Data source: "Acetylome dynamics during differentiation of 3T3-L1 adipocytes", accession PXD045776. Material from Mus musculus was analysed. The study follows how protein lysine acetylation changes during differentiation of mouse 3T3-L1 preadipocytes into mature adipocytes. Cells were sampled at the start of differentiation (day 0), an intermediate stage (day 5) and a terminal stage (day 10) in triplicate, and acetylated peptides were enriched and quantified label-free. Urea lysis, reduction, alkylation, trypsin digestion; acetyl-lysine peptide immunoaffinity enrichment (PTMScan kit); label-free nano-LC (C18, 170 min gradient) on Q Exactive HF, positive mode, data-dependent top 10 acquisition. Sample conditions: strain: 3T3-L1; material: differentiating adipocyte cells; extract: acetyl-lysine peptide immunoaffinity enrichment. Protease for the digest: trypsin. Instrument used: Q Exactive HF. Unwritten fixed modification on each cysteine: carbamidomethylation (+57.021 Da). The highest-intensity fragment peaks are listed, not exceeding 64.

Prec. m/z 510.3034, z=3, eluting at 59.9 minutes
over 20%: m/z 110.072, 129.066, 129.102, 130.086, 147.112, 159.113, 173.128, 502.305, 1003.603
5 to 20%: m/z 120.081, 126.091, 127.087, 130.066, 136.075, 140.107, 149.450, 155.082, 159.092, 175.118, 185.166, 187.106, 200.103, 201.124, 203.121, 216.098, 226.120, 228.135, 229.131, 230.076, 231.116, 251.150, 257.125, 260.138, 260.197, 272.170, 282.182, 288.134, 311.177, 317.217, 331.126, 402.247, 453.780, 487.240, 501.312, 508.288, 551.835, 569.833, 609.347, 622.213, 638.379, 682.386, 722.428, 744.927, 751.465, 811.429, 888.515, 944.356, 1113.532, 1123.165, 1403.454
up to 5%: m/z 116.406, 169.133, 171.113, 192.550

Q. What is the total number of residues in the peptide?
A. Residues: 15.

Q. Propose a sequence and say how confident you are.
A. AGAGAVVPK[Propionyl]LSHLPR
Probability correct: 0.90

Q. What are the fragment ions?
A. immonium H at 110.072 | b2 at 129.066 | y1 at 175.118 | b3 at 200.103 | int GAV at 228.135 | a4 at 229.131 | b4 at 257.125 | y2 at 272.170 | y7²⁺ at 453.780 | y8²⁺ at 502.305 | b7-H2O at 508.288 | y9²⁺ at 551.835 | y5 at 609.347 | y6 at 722.428 | y8 at 1003.603

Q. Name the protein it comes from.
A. NADH dehydrogenase [ubiquinone] iron-sulfur protein 7, mitochondrial (Ndufs7, Q9DC70), residues 54 to 68.

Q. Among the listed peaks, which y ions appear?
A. y1, y2, y5, y6, y7, y8 and y9.

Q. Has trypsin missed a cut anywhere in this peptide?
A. No, none.